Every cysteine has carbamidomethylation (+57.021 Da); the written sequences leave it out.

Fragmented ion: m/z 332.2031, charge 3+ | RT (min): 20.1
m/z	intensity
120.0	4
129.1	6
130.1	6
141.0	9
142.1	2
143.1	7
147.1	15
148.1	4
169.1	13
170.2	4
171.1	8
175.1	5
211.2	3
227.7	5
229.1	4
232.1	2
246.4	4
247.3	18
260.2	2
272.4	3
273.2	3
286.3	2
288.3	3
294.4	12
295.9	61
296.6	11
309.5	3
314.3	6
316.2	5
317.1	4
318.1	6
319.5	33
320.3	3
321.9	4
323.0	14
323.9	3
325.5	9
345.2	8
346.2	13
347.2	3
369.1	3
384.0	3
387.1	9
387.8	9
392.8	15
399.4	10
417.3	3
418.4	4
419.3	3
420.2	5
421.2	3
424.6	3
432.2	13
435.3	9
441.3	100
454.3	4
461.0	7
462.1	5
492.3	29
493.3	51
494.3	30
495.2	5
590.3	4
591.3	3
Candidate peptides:
  IPSDKPPIK: 0.95
PTMs: none
Elemental formula: C46H79N11O13
Error: +1.6 ppm
Share of listed intensity explained: 28%
Bond coverage: 6 of 8
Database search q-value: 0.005
Source protein: ATP-dependent zinc metalloprotease FtsH (ftsH, P9WQN3)
Protein's organism: Mycobacterium tuberculosis
Precursor neutral mass: 993.587 Da
Assignments: 441.3 is y8 2+, 319.5 is b6 2+, 392.8 is y7 2+, 147.1 is y1, 432.2 is y8-H2O 2+, 454.3 is y4, 211.2 is b2, 260.2 is y2

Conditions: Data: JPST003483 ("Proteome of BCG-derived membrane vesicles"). Sample: Mycobacterium tuberculosis variant bovis BCG. Experimental condition: strain: BCG; material: membrane vesicles; extract: SDS-PAGE in-gel tryptic digest. Peptides were generated by digestion with trypsin. The instrument was LTQ Orbitrap Velos Pro. The fragment scans are low resolution (about ±0.5 m/z).